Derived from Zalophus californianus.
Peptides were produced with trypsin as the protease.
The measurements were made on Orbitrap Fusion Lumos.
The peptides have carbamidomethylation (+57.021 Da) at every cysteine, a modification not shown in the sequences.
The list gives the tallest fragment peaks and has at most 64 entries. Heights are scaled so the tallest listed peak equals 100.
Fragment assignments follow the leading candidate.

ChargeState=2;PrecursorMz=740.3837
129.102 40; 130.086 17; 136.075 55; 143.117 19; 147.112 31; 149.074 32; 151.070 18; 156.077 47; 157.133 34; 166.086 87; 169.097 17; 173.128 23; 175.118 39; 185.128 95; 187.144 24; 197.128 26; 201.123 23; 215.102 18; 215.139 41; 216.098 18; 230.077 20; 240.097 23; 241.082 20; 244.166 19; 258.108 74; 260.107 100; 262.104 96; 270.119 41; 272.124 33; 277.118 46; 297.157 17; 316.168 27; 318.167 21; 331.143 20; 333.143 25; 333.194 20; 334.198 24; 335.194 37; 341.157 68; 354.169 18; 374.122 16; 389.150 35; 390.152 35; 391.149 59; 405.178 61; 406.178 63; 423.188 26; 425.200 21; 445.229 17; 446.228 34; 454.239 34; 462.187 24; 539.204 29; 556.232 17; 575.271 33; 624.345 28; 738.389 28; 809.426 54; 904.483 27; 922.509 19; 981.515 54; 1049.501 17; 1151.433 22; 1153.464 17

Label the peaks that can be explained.
156.077 is y1 | 270.119 is y3 | 341.157 is y4 | 454.239 is y5 | 624.345 is y7 | 738.389 is y8 | 809.426 is y9 | 922.509 is y10 | 215.102 is b2 | 272.124 is b3

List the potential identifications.
1) VDGANTLANGLIAGGH (99%)

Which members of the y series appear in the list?
y1, y3, y4, y5, y7, y8, y9 and y10.

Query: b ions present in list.
b2 and b3.